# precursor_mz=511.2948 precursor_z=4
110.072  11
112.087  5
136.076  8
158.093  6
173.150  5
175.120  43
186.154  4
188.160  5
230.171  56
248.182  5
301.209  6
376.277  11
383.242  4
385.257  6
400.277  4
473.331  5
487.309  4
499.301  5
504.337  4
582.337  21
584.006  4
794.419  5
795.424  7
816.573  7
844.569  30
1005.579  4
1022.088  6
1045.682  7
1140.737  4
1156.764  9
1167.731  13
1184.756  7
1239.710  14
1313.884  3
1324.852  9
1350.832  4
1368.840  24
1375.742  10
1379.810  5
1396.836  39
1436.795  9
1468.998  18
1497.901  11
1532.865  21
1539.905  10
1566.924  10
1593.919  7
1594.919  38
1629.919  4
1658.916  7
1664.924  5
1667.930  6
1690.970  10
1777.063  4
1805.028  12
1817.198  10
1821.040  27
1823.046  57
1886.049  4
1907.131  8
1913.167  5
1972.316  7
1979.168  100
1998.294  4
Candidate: [TMT6plex]-AVSK[TMT6plex]PSRPDM[Oxidation]NPIR (99%)
Modifications: a TMT 6/10/11-plex tag on the N-terminus, a TMT 6/10/11-plex tag on K4 and oxidation on M10
Theoretical neutral mass: 2041.1508 Da
Share of listed intensity explained: 38%
Bond coverage: 9 of 13
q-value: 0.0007
Protein: Cap-specific mRNA (nucleoside-2'-O-)-methyltransferase 1 (CMTR1, Q8N1G2)
Species: Homo sapiens
Observed mass: 2041.150 Da
Residues the ladder does not order: P5-R7, P8-D9, P12-I13
Interpreted peaks: 112.087 = R-NH3 immonium; 158.093 = y1-NH3; 175.120 = y1; 230.171 = whole tag; 301.209 = b1; 385.257 = y3; 400.277 = b2; 487.309 = b3; 499.301 = y4; 582.337 = y5-CH4SO; 794.419 = y7-CH4SO; 816.573 = a4; 844.569 = b4; 1156.764 = a7; 1167.731 = b7-NH3; 1184.756 = b7; 1368.840 = a9; 1379.810 = b9-NH3; 1396.836 = b9; 1593.919 = b11-CH4SO; 1690.970 = b12-CH4SO

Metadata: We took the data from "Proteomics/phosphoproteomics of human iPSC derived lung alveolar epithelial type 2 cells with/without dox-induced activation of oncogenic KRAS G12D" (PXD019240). The sample was obtained from Homo sapiens. The peptides result from digestion with trypsin. Data were collected on Q Exactive HF-X. Multiply charged fragments may be listed at their singly charged m/z, since the data were charge-deconvoluted.